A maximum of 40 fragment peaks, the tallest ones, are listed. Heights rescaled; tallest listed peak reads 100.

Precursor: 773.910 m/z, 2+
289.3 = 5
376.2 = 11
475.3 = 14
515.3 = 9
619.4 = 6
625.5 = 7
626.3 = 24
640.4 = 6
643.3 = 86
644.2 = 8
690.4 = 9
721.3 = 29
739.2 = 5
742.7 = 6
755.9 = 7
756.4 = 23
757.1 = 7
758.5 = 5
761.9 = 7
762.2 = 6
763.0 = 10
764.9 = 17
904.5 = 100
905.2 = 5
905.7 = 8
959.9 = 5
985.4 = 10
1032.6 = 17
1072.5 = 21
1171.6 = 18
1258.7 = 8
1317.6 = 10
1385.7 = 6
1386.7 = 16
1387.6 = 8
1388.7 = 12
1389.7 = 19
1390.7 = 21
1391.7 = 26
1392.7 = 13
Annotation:
- y3, 289.3
- y5, 515.3
- y6, 643.3
- y7, 758.5
- y10, 985.4
- y11, 1072.5
- y12, 1171.6
- b1, 376.2
- b2, 475.3
- b4, 619.4
- b5, 690.4
- b7, 904.5
- b8, 1032.6
- b10, 1258.7
- y6-H2O, 625.5
- y6-NH3, 626.3
- p-H2O++, 764.9
- y6 isotope, 644.2
First choice: [TMTpro]-AVSGAVDQPEGGR
Reliability: 99%
Alternative assignments: nothing close
PTMs: a TMTpro tag on the N-terminus; Explained intensity: 60%; Bond coverage: 9 of 12; From protein: Toxin-antitoxin system HicB family antitoxin (KY5_5707, A0A291QH09); Location: 152-164; Organism: Streptomyces formicae; Residues whose order the peaks leave open: P9-E10, G11-R13

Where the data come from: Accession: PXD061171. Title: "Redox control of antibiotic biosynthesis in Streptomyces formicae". The biological material was derived from Streptomyces formicae. Recorded for this sample: material: whole-cell biomass; medium: SFM agar; time: 5 days growth. Cleaved with trypsin. Acquisition details: instrument Orbitrap Eclipse, fragmentation CID. Fragment m/z values are accurate only to about 0.5.